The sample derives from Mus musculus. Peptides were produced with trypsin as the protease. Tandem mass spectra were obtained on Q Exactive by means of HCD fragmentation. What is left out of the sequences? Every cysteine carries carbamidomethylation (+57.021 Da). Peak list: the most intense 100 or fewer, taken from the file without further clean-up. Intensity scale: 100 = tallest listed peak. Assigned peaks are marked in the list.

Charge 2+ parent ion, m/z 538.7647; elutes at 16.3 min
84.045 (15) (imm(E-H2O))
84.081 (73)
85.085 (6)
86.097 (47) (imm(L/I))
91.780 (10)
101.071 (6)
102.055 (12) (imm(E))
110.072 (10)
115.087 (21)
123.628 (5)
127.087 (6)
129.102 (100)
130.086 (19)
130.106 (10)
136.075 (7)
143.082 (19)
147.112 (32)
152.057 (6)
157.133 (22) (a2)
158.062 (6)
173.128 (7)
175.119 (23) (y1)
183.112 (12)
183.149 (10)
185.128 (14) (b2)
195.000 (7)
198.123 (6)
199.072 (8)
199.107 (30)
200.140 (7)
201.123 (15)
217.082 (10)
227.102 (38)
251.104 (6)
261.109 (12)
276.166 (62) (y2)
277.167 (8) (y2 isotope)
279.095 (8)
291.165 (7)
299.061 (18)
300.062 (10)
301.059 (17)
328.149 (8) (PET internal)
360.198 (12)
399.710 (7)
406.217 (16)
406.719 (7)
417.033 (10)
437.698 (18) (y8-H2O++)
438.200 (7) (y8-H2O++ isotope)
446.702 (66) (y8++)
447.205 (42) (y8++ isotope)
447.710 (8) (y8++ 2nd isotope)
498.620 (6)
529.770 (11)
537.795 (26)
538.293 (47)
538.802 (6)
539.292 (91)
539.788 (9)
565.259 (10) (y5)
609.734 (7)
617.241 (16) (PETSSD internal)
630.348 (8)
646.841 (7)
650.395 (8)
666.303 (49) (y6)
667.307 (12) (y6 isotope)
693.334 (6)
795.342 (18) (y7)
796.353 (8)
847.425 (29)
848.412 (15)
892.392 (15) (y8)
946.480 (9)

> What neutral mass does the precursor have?
The m/z less the proton mass (1.00728), all multiplied by 2, is 1075.515 Da.

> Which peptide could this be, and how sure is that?
LAPETSSDTR [very strong]

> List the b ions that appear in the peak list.
b2.